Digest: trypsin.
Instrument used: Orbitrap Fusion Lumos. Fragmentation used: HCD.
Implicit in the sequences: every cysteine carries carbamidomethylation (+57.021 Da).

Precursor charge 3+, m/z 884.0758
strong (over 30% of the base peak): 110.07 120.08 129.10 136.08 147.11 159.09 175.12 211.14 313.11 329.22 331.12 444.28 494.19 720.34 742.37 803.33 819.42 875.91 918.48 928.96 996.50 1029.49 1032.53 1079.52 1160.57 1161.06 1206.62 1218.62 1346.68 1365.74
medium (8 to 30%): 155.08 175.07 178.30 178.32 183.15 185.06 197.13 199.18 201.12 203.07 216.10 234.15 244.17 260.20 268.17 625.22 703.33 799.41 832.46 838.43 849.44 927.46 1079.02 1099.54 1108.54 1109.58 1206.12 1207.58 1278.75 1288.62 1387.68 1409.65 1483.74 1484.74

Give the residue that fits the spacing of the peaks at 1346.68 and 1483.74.
It works out to 137.06, which fits histidine (H) (residue mass 137.06).

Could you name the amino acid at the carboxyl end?
Arginine [R].

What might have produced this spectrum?
DSQYVSDWWHQSVNVVGSYHTR 99%

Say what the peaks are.
110.07 is imm. H | 136.08 is imm. Y | 159.09 is imm. W | 175.07 is a2 | 175.12 is y1 | 185.06 is b2-H2O | 203.07 is b2 | 216.10 is internal SQ | 313.11 is b3-H2O | 331.12 is b3 | 494.19 is b4 | 703.33 is y6-NH3 | 720.34 is y6 | 742.37 is y13^2+ | 819.42 is y7 | 918.48 is y8 | 1029.49 is y17^2+ | 1032.53 is y9 | 1079.02 is y18^2+ | 1079.52 is y18^2+ 13C | 1218.62 is y11 | 1346.68 is y12 | 1483.74 is y13 | 1484.74 is y13 13C

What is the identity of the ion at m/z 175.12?
The m/z 175.12 peak is y1, meaning the last residue (R), charge 1+.

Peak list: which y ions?
y1, y6, y7, y8, y9, y11, y12, y13, y17 and y18.